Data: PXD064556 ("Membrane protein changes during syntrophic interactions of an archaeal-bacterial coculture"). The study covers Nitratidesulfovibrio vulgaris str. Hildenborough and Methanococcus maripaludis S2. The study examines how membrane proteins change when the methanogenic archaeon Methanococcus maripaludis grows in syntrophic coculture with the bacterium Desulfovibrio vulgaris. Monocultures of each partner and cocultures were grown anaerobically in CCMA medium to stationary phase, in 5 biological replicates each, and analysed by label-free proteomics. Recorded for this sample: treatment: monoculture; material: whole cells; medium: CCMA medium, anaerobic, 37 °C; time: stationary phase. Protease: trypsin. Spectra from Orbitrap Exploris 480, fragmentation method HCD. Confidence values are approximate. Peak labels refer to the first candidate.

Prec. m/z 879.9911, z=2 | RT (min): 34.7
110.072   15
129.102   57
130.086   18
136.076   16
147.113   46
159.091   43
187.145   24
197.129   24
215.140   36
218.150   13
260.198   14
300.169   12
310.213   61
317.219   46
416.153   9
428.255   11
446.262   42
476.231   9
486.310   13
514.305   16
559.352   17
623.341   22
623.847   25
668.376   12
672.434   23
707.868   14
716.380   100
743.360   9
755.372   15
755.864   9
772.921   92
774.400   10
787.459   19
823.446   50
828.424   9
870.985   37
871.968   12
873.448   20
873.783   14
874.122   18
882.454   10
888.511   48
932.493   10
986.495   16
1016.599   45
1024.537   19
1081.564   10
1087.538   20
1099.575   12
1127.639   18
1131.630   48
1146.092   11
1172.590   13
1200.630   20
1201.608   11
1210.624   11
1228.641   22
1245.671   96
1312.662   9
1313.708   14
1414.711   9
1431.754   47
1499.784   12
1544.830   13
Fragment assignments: 147.113 [y1], 260.198 [y2], 317.219 [y3], 446.262 [y4], 559.352 [y5], 672.434 [y6], 787.459 [y7], 888.511 [y8], 1016.599 [y9], 1131.630 [y10], 1245.671 [y11], 623.341 [y11^2+], 1431.754 [y12], 716.380 [y12^2+], 1544.830 [y13], 772.921 [y13^2+], 823.446 [y14^2+], 215.140 [b2], 514.305 [b4], 1087.538 [b9], 1200.630 [b10], 1313.708 [b11], 1499.784 [b13], 129.102 [y1-H2O], 130.086 [y1-NH3], 428.255 [y4-H2O], 1228.641 [y11-NH3], 1414.711 [y12-NH3], 707.868 [y12-NH3^2+], 197.129 [b2-H2O], 310.213 [b3-H2O], 187.145 [a2], 486.310 [a4], 870.985 [precursor-H2O^2+], 300.169 [internal LW], 159.091 [W immonium], 623.847 [y11^2+ 13C]
Candidate sequences:
- LTLWNDKTDLIEGLK - 99%
Molecular formula: C80H131N19O25 | Theoretical neutral mass: 1757.9564 Da | Error: +6.4 ppm | Backbone bonds with an ion: 14 of 14 | Source protein: Replication protein A (rpa, Q6LYF9) | Protein's organism: Methanococcus maripaludis | Precursor neutral mass: 1757.968 Da